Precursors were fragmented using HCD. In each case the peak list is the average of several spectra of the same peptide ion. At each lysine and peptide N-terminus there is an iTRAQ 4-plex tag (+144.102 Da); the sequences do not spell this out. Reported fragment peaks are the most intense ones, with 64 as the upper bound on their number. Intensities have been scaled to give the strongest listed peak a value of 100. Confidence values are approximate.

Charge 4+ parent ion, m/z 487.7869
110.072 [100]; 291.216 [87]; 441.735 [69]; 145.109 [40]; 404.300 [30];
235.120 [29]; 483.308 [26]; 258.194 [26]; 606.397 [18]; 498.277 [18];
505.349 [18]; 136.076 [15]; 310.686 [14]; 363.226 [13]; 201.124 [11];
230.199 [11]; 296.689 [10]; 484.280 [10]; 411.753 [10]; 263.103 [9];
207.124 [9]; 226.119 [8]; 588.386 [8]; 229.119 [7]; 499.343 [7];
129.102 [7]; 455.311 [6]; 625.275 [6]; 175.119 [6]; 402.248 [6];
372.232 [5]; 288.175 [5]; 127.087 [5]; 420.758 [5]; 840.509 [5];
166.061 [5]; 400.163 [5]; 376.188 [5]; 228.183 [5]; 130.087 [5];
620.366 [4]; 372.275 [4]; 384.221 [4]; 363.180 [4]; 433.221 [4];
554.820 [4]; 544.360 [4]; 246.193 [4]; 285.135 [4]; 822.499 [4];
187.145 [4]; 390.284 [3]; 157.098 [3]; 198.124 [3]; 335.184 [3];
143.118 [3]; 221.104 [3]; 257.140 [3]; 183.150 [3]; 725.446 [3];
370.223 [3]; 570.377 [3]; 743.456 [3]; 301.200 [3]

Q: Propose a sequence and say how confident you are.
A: {"IPQHFDILPHTTIK": "high, 99%"}

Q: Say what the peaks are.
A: 110.072 is H immonium, 145.109 is whole tag, 198.124 is internal-PQ-CO, 201.124 is internal-DI-CO, 207.124 is internal-PH-CO, 226.119 is internal-PQ, 229.119 is internal-DI, 230.199 is a1, 235.120 is internal-PH, 257.140 is internal-HF-CO, 258.194 is b1, 263.103 is internal-FD, 285.135 is internal-HF, 291.216 is y1, 310.686 is b4 2+, 363.180 is internal-PQH, 363.226 is y5-H2O 2+, 372.232 is y5 2+, 376.188 is internal-FDI, 384.221 is b5 2+, 400.163 is internal-HFD, 404.300 is y2, 411.753 is y6-H2O 2+, 420.758 is y6 2+, 433.221 is b6-NH3 2+, 441.735 is b6 2+, 455.311 is a3, 483.308 is b3, 498.277 is b7 2+, 505.349 is y3, 554.820 is b8 2+, 588.386 is y4-H2O, 606.397 is y4, 620.366 is b4, 625.275 is internal-PQHFD, 725.446 is y5-H2O, 743.456 is y5, 822.499 is y6-H2O, 840.509 is y6

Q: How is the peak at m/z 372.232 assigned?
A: m/z 372.232 is due to y5 2+, that is, the last 5 residues (HTTIK), charge 2+.